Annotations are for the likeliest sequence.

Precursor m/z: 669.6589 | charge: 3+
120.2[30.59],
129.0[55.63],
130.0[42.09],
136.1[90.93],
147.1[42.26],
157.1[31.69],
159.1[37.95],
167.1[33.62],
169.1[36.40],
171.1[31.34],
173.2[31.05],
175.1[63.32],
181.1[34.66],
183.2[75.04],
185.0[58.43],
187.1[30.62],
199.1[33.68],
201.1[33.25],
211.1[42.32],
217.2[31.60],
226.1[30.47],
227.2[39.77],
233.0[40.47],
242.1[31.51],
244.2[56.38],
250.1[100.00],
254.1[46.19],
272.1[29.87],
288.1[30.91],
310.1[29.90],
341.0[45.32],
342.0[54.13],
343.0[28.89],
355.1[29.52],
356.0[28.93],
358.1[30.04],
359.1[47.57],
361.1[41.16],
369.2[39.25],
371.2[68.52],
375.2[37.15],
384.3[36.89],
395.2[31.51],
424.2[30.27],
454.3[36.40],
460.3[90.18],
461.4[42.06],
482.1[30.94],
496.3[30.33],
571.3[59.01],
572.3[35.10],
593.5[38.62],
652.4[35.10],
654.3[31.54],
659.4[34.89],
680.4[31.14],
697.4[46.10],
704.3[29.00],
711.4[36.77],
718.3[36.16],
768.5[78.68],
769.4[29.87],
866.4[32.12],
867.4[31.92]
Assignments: no assignments
Peptide candidates: no peptide assigned
Measured neutral mass: 2005.955 Da

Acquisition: Sample origin: Mus musculus. Instrument = Orbitrap Fusion Lumos. Low-resolution MS/MS; allow 0.5 m/z on fragment masses.